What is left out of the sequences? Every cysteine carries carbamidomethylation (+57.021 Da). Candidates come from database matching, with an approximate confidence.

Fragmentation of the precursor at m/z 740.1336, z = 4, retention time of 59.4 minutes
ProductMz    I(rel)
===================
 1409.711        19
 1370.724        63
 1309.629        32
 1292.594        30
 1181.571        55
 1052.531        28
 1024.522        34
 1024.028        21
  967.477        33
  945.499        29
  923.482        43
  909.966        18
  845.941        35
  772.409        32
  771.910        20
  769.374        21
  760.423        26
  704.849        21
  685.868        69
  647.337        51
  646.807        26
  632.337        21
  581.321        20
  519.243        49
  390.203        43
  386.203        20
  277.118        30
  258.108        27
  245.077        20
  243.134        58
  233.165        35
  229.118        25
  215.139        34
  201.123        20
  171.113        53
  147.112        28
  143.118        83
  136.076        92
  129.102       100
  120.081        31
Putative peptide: YKKLQQELEFLEVQEEYIKDEQK
Confidence in the match: 90%
Other possibilities: none in contention
Monoisotopic mass: 2956.5070 Da | Matched intensity: 47% | Cleavages seen: 10 of 22 | Source protein: 26S proteasome regulatory subunit 6B (PSMC4, P43686) | Residues: 44-66 | Protein's organism: Homo sapiens | Neutral mass: 2956.505 Da
Peak labels:
* 129.102 = y1-H2O
* 136.076 = Imm-Y
* 1181.571 = y9
* 647.337 = y5
* 519.243 = y4
* 923.482 = y7
* 390.203 = int. LEF
* 1309.629 = y10
* 120.081 = Imm-F
* 1292.594 = y10-NH3
* 147.112 = y1
* 1052.531 = y8
* 646.807 = y10-NH3++
* 760.423 = y6
* 769.374 = y12++
* 704.849 = y11++
* 386.203 = y3-H2O

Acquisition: The analysed material came from Homo sapiens. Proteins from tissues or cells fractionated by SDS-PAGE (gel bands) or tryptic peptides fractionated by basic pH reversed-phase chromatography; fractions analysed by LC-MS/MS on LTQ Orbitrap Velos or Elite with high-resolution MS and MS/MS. Proteolysis was carried out with trypsin. These are HCD spectra.